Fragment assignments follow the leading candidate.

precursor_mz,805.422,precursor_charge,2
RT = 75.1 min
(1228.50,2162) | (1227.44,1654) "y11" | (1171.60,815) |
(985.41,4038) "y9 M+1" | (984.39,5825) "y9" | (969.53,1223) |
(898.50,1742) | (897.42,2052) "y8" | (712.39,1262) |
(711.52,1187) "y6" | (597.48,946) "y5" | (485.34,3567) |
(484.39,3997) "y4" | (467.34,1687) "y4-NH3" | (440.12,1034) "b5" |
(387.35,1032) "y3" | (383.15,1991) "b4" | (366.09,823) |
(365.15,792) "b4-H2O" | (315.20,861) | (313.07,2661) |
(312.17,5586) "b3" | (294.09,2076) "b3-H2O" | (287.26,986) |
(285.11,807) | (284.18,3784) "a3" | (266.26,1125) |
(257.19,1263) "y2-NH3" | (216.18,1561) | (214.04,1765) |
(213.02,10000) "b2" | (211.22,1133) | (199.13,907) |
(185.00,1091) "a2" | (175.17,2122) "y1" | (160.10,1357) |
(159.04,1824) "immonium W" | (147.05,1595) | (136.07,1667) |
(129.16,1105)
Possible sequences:
1) [+26.0157]-EGVAGWSGENLPLVR 0.85
Theoretical neutral mass: 1608.8260 Da | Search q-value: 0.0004 | Measured neutral mass: 1608.829 Da

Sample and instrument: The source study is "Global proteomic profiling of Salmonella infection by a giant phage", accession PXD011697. The biological source of the sample is Salmonella phage SPN3US. The peptides come from proteins digested with trypsin. The mass spectrometer used for acquisition was Orbitrap Fusion Lumos. The fragment scans are low resolution (about ±0.5 m/z).